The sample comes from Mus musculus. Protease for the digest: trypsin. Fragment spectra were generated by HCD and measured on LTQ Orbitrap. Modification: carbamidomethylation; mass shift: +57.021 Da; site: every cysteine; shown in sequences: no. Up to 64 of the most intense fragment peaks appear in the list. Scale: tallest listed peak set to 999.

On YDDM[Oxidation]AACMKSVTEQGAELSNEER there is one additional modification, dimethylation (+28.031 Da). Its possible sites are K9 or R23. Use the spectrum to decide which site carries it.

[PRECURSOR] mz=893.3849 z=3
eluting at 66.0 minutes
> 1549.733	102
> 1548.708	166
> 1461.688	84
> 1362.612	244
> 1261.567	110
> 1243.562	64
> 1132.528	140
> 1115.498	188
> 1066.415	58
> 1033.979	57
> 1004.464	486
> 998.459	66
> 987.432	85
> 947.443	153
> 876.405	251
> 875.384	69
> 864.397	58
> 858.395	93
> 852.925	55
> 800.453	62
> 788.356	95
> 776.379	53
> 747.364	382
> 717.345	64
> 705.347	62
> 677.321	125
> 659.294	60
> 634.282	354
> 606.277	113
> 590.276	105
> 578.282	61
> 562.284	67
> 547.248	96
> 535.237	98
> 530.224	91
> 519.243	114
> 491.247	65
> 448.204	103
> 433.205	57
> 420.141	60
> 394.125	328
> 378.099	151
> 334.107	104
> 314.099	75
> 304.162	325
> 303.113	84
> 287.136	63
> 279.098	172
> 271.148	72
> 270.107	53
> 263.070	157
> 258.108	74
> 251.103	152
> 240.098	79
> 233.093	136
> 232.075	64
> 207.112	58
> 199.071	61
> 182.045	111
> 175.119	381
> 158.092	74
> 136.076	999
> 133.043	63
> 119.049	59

Ion evidence (y1 at 175.119, y6 at 747.364 and y9 at 1004.464) fits K9, not R23. The peptide is YDDM[Oxidation]AACMK[Dimethyl]SVTEQGAELSNEER, with the modification on K9.

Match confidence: 90%
Annotation: 133.043 is imm. C(cam); 136.076 is imm. Y; 158.092 is y1-NH3; 175.119 is y1; 232.075 is internal AC; 240.098 is internal EQ-H2O; 251.103 is a2; 258.108 is internal EQ; 263.070 is internal DM[Oxidation]; 279.098 is b2; 287.136 is y2-NH3; 303.113 is internal AAC; 304.162 is y2; 334.107 is internal DM[Oxidation]A; 378.099 is internal DDM[Oxidation]; 394.125 is b3; 433.205 is y3; 448.204 is internal CMK[Dimethyl]; 519.243 is internal ACMK[Dimethyl]; 530.224 is y4-NH3; 535.237 is internal CMK[Dimethyl]S; 547.248 is y4; 634.282 is y5; 747.364 is y6; 852.925 is y15^2+; 858.395 is y7-H2O; 876.405 is y7; 947.443 is y8; 987.432 is y9-NH3; 998.459 is y17^2+; 1004.464 is y9; 1033.979 is y18^2+; 1115.498 is y10-NH3; 1132.528 is y10; 1243.562 is y11-H2O; 1261.567 is y11; 1362.612 is y12; 1461.688 is y13; 1548.708 is y14